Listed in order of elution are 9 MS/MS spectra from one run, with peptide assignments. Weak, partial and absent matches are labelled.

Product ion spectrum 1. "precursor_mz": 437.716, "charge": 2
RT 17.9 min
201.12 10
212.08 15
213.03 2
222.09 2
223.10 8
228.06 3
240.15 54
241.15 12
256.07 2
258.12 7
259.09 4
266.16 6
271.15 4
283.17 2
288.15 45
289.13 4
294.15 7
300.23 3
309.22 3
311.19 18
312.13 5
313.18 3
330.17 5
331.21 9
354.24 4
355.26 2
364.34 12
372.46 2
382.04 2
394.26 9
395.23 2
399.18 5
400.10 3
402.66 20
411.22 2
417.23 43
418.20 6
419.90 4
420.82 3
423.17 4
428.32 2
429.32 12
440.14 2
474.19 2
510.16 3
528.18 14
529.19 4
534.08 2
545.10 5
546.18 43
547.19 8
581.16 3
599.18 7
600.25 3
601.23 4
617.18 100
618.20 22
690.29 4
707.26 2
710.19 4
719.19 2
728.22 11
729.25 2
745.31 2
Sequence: EQAEELR
Assignment confidence: 0.90
Labelled peaks: {"288.15": "y2", "417.23": "y3", "546.18": "y4", "617.18": "y5", "258.12": "b2", "271.15": "y2-NH3", "399.18": "y3-H2O", "528.18": "y4-H2O", "599.18": "y5-H2O", "728.22": "y6-NH3", "364.34": "y6-H2O²⁺", "240.15": "b2-H2O", "311.19": "b3-H2O", "440.14": "b4-H2O", "418.20": "y3 13C", "547.19": "y4 13C", "618.20": "y5 13C", "729.25": "y6-NH3 13C"}

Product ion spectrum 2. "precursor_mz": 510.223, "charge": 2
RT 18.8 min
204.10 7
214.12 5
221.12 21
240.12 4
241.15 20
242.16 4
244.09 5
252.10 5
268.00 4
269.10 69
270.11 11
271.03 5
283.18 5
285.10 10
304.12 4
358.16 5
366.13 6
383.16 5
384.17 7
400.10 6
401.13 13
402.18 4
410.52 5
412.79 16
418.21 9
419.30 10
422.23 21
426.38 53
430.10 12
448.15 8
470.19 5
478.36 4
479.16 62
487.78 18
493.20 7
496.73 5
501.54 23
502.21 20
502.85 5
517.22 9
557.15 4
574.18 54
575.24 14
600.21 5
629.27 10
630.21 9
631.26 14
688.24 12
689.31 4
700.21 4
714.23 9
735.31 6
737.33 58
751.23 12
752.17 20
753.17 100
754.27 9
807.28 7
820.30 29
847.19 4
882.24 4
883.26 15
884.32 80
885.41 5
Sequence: unassigned

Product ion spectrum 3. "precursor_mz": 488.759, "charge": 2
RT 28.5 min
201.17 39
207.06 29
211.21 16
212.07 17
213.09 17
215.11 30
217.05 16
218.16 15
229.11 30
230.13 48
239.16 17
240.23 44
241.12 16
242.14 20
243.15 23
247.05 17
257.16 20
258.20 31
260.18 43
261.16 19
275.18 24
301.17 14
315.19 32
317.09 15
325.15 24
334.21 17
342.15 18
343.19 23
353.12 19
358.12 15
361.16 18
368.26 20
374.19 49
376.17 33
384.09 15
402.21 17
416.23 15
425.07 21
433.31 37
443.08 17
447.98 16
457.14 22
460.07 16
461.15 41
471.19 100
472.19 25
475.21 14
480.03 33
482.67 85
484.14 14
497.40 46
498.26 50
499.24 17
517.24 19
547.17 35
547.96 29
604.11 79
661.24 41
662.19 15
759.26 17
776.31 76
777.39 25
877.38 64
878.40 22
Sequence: VTDWNTIK
Assignment confidence: 0.95
Labelled peaks: {"260.18": "y2", "361.16": "y3", "475.21": "y4", "661.24": "y5", "776.31": "y6", "877.38": "y7", "201.17": "b2", "242.14": "y2-H2O", "243.15": "y2-NH3", "343.19": "y3-H2O", "484.14": "b4-H2O", "480.03": "precursor-H2O²⁺", "662.19": "y5 13C", "777.39": "y6 13C", "878.40": "y7 13C"}

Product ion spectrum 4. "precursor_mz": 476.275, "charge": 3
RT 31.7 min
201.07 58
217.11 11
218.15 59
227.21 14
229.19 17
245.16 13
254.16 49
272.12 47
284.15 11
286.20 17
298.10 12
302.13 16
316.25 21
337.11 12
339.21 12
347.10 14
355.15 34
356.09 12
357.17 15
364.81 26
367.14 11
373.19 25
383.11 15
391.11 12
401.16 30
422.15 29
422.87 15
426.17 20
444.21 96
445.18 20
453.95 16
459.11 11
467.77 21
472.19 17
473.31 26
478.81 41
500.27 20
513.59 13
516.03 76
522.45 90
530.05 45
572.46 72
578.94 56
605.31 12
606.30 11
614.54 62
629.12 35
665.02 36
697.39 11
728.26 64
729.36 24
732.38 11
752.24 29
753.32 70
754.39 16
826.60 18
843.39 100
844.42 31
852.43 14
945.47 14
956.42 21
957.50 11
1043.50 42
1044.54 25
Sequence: unknown

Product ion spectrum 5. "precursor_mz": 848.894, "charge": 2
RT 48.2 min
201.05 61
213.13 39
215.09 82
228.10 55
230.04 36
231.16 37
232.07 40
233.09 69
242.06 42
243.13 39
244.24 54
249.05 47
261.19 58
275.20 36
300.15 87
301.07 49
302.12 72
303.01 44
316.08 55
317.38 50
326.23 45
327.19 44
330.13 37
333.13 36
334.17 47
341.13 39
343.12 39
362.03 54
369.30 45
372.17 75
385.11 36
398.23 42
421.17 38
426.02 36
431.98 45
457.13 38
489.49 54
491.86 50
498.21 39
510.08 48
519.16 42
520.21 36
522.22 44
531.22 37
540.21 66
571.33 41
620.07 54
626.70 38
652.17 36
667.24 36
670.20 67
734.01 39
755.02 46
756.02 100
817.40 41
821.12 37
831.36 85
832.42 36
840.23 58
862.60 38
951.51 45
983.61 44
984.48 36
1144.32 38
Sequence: unidentified

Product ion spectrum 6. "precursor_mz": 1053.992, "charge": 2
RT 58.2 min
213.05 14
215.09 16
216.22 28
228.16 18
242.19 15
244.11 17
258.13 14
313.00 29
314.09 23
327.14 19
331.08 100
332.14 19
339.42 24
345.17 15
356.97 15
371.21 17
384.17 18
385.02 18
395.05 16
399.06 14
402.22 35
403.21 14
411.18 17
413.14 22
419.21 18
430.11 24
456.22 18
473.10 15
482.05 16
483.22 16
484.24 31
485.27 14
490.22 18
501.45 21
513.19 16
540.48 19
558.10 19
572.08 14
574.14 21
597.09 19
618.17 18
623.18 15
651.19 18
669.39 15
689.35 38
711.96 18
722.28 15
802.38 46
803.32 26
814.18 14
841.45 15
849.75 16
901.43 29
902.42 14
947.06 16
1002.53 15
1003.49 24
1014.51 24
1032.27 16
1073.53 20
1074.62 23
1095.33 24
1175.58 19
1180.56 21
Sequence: no peptide assigned

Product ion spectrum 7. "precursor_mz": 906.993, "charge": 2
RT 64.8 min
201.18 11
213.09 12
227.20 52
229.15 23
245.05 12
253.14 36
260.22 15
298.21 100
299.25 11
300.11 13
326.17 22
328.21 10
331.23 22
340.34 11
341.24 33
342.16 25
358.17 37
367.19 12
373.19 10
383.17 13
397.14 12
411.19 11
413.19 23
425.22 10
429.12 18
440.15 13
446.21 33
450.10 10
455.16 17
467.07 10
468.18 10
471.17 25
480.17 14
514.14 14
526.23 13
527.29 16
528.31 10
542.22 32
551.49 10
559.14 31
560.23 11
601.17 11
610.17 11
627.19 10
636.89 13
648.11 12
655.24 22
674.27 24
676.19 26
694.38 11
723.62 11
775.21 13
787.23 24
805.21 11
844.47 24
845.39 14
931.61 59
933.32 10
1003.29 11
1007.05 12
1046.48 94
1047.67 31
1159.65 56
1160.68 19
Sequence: unidentified

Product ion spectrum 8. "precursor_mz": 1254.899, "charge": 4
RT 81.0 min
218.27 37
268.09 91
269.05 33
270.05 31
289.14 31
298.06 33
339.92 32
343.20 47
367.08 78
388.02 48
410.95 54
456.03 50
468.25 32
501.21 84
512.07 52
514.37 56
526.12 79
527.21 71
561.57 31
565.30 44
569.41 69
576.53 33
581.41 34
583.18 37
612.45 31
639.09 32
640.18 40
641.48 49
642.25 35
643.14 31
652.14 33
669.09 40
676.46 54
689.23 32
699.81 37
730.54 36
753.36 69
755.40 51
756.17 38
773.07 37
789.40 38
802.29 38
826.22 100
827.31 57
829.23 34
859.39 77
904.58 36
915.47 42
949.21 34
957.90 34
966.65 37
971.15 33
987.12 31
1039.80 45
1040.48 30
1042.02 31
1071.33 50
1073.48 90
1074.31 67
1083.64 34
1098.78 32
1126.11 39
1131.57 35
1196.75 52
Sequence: unidentified

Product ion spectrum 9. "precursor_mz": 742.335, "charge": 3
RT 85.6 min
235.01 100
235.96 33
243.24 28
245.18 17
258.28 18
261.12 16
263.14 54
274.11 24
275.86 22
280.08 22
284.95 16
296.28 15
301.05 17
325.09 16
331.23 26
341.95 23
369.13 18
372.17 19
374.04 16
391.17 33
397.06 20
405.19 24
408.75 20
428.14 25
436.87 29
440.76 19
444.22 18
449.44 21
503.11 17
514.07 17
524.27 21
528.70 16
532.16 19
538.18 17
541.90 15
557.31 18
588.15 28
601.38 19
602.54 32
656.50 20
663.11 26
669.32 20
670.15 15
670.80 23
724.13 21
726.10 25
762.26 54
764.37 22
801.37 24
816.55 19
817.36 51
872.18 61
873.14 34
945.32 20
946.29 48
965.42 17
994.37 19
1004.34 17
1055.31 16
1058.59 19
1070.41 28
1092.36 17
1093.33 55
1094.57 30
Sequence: unidentified

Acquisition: The specimen is from Bacillus subtilis subsp. subtilis NCIB 3610 = ATCC 6051 = DSM 10. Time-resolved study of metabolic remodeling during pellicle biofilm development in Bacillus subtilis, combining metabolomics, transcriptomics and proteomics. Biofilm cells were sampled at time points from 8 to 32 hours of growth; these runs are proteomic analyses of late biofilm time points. Sample conditions: strain: NCIB 3610; material: pellicle biofilm cells; time: 28 h. Protease used: trypsin. Peptide fragmentation: HCD. Fragment masses are of low resolution, good to about 0.5 m/z.